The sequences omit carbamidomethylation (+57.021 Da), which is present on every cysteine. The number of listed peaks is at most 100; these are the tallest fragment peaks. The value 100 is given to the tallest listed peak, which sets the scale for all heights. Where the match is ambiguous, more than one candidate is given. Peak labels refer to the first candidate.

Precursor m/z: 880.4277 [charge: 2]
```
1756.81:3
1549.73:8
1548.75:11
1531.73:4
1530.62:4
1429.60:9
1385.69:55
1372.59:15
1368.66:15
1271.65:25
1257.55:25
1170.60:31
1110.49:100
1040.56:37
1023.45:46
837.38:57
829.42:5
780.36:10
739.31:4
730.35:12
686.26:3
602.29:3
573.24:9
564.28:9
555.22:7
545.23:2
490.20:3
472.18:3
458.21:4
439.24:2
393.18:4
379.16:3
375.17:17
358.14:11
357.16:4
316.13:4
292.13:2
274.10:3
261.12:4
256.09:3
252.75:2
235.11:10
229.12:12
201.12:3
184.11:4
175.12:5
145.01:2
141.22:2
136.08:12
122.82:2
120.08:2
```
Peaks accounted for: [(175.12, "y1"), (439.24, "y3"), (602.29, "y4"), (730.35, "y5"), (829.42, "y6"), (1170.60, "y9"), (1271.65, "y10"), (1385.69, "y11"), (1548.75, "y12"), (375.17, "b3"), (1368.66, "y11-NH3"), (1531.73, "y12-NH3"), (357.16, "b3-H2O"), (358.14, "b3-NH3"), (472.18, "b4-NH3"), (573.24, "b5-NH3"), (184.11, "a2"), (379.16, "internal-YNT"), (136.08, "immonium Y")]
Peptide matches:
  NPYNTMPLVQYYTR: firm
Calculated mass: 1758.8399 Da; Precursor mass error: +0.5 ppm; Neutral mass: 1758.841 Da

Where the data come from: Species in the dataset: Spodoptera frugiperda and Trichoplusia ni. The sample: strain: High Five; material: cells; extract: tryptic peptides, high pH reversed-phase prefractionated; method: MaxQuant Andromeda peak list, HCD FTMS. The protease here was trypsin. Charge deconvolution was applied to those fragments whose charge was readable.